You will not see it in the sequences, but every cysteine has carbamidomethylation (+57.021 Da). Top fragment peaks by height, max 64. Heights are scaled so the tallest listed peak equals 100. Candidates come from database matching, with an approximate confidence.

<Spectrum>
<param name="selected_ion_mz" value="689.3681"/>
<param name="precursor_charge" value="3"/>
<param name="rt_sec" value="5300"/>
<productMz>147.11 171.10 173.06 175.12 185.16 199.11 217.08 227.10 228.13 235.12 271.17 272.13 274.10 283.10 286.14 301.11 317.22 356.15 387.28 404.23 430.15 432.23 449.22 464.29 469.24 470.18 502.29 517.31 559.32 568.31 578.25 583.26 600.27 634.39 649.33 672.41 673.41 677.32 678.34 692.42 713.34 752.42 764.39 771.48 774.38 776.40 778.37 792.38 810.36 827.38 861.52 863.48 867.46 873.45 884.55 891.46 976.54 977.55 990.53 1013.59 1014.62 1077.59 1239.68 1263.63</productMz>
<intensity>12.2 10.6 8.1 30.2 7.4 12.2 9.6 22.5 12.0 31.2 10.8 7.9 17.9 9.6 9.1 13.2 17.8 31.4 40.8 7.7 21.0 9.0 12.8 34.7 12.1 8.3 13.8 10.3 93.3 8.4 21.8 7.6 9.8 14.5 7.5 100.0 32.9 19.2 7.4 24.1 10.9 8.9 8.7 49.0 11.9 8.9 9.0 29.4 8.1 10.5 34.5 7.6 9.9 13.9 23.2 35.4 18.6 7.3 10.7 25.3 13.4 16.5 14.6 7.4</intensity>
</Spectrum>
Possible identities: {"DGQEVALNPEELVLGDVIR": 0.45, "DGQEVALNPEELVIGDVIR": 0.45}
I/L variants: identical fragment masses.
Observed mass: 2065.082 Da
Matched peaks for the first candidate:
* 173.06 = b2
* 175.12 = y1
* 199.11 = internal PE-CO
* 227.10 = internal PE
* 228.13 = internal LN
* 271.17 = y2-NH3
* 272.13 = internal GDV
* 283.10 = b3-H2O
* 286.14 = internal LGD
* 301.11 = b3
* 356.15 = internal PEE
* 387.28 = y3
* 430.15 = b4
* 502.29 = y4
* 559.32 = y5
* 600.27 = b6
* 672.41 = y6
* 713.34 = b7
* 771.48 = y7
* 810.36 = b8-NH3
* 827.38 = b8
* 884.55 = y8
* 1013.59 = y9
* 1239.68 = y11

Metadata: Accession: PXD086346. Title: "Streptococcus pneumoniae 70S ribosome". This sample is of Streptococcus pneumoniae TIGR4 origin. Sample conditions: strain: TIGR4; material: purified 70S ribosome; genotype: wild type; extract: in-gel trypsin digest, three gel slices. Proteins were cut into peptides with trypsin. Acquisition instrument: Q Exactive HF.